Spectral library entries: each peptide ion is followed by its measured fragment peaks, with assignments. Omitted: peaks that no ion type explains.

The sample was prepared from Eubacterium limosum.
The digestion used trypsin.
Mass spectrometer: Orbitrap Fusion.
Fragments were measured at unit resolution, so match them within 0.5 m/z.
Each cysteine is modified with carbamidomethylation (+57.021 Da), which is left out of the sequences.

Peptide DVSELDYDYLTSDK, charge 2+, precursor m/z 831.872
349.20 19 y3
413.18 9 b4-H2O
431.13 11 b4
450.11 29 y4
451.17 8 y4 isotope
526.24 10 b5-H2O
544.28 29 b5
563.30 23 y5
659.21 22 b6
724.96 100 y12++
726.25 34 y6
804.40 9 b7-H2O
822.53 34 parent-H2O++
841.38 44 y7
842.28 7 y7 isotope
937.37 14 b8
938.29 9 b8 isotope
1004.41 47 y8
1005.37 21 y8 isotope
1100.51 16 b9
1119.43 94 y9
1120.37 50 y9 isotope
1213.45 31 b10
1214.37 10 b10 isotope
1232.53 58 y10
1233.57 28 y10 isotope
1314.56 26 b11
1315.65 10 b11 isotope
1361.50 11 y11
1362.55 12 y11 isotope
1448.60 23 y12
1449.55 8 y12 isotope
Certainty: 0.99

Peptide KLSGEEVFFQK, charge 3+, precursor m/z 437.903
275.10 3 y2
285.11 39 y4++
322.76 15 b6++
334.61 18 y5++
363.21 11 b7-H2O++
372.23 82 b7++
399.11 9 y6++
422.19 42 y3
445.90 18 b8++
515.27 11 b5
516.29 4 b5 isotope
551.26 4 y4-H2O
552.25 7 y4-NH3
569.31 100 y4
570.23 37 y4 isotope
583.43 20 b10++ or y10-H2O++
644.29 46 b6
645.26 18 b6 isotope
668.38 11 y5
669.39 6 y5 isotope
743.31 27 b7
744.34 12 b7 isotope
Certainty: 0.99

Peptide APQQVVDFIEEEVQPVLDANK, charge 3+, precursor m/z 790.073
378.97 5 y7++
425.22 5 b4
447.21 25 y4
448.20 5 y4 isotope
492.46 5 y9++
524.33 10 b5
560.37 11 y5
623.40 31 b6
624.51 10 b6 isotope
693.56 52 b12++
743.05 100 b13++
756.42 83 y7
757.45 29 y7 isotope
867.60 9 y8-NH3 or b8-H2O
884.57 41 y8
905.16 18 b16++
961.58 24 b17++
983.59 11 y9
984.78 6 y9 isotope
998.61 25 b9
999.51 13 b9 isotope
1054.76 6 b19++
1127.60 10 b10
1128.69 5 b10 isotope
1256.58 7 b11
1385.63 13 b12
1386.70 11 b12 isotope
1484.87 10 b13
1485.88 6 b13 isotope
1612.82 18 b14
Certainty: 0.99